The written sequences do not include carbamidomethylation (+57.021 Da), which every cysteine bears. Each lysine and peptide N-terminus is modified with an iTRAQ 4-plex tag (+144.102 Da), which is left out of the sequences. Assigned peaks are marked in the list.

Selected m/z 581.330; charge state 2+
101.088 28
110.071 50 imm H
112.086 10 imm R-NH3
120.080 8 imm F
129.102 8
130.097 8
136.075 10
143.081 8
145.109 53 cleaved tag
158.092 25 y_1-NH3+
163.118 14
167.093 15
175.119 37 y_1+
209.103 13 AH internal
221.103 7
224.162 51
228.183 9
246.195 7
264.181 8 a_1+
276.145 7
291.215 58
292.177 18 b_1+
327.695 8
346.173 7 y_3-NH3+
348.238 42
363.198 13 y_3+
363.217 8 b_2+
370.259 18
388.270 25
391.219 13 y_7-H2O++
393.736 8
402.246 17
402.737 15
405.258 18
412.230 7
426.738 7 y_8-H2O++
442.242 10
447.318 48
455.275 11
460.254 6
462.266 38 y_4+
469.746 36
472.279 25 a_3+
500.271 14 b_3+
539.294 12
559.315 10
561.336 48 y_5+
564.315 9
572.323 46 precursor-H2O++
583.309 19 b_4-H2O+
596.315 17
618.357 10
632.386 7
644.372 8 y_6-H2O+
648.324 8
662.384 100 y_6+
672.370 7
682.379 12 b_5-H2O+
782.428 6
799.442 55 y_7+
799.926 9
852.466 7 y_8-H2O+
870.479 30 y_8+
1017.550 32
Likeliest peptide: FAHTVVTSR
Est. probability: 99%
Molecular formula: C49[13C]3H84N15[15N]O14
Backbone bonds with an ion: 7 of 8
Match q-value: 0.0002
Taxon: Homo sapiens
Precursor neutral mass: 1160.645 Da

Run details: Sample source (organism): Homo sapiens. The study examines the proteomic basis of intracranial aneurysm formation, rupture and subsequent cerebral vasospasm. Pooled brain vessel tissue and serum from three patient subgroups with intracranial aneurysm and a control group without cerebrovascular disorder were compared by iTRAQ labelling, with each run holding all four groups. Conditions of this sample: material: brain vessel tissue; groups in itraq mix: control and three intracranial aneurysm subgroups (pooled). The peptides come from proteins digested with trypsin. These are HCD spectra acquired on LTQ Orbitrap.